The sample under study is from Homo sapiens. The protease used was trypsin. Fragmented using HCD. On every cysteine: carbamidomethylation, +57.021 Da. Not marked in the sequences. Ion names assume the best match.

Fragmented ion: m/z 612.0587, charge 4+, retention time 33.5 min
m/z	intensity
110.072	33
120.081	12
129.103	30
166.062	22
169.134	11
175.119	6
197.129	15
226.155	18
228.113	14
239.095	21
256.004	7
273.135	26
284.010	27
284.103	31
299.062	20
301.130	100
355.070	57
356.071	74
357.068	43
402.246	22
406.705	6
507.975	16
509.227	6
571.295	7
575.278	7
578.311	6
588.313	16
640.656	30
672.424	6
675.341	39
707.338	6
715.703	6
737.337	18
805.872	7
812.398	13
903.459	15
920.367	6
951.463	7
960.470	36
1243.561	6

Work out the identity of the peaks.
y1 = 175.119, y3 = 402.246, y5 = 588.313, y6 = 675.341, y7 = 812.398, y7++ = 406.705, y11 = 1243.561, y13++ = 737.337, y14++ = 805.872, y15+++ = 575.278, y17++ = 960.470, y17+++ = 640.656, y19+++ = 715.703, y20++++ = 571.295, b2 = 301.130, y17-H2O++ = 951.463, a2 = 273.135, internal-PV-CO = 169.134, internal-PV = 197.129, internal-PK = 226.155, internal-PVLHM = 578.311, internal-PKPVLH = 672.424, imm(H) = 110.072

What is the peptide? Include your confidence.
YHPKPVLHMVSSEQHSADLNR
Conf.: 0.99